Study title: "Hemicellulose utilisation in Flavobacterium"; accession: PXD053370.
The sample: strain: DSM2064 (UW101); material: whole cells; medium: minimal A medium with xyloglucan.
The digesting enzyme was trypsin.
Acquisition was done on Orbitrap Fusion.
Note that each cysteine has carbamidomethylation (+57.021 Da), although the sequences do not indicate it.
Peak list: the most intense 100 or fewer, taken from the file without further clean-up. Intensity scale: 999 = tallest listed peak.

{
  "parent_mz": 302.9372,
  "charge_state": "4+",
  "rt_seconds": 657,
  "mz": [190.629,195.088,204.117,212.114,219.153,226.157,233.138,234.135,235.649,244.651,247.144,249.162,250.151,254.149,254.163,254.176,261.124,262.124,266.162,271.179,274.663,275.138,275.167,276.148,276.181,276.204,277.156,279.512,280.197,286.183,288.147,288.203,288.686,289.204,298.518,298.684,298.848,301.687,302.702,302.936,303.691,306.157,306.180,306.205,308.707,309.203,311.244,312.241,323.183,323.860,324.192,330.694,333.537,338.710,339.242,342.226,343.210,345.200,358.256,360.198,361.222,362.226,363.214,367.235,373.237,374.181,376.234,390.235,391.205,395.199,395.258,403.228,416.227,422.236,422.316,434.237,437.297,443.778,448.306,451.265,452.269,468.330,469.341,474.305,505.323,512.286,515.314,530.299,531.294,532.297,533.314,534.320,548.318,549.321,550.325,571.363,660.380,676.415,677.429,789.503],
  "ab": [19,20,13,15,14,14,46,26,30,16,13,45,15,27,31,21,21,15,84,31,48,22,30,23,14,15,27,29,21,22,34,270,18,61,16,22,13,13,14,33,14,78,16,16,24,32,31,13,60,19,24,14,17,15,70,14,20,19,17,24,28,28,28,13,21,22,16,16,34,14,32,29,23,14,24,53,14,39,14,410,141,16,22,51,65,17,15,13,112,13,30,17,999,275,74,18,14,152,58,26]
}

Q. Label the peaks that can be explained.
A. 195.088 [b2], 226.157 [int KP], 261.124 [int PY], 266.162 [int HK], 271.179 [y2-NH3], 274.663 [y4^2], 275.167 [y4^2 M+1], 277.156 [int YL], 288.203 [y2], 289.204 [y2 M+1], 298.684 [parent-NH3^4], 302.936 [parent^4], 306.157 [b3-NH3], 323.183 [b3], 338.710 [y5^2], 363.214 [int HKP], 395.258 [y6^2], 434.237 [y3-NH3], 443.778 [y7^2], 451.265 [y3], 452.269 [y3 M+1], 505.323 [a5], 515.314 [b5-H2O], 531.294 [y4-NH3], 532.297 [y4-NH3 M+1], 533.314 [b5], 534.320 [b5 M+1], 548.318 [y4], 549.321 [y4 M+1], 550.325 [y4 M+2], 676.415 [y5], 789.503 [y6]

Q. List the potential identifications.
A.
- GHKPIKPYLR (prob. 99%)

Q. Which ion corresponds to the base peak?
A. m/z 548.318 is y4: the last 4 residues (PYLR), charge 1+.

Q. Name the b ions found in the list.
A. b2, b3 and b5.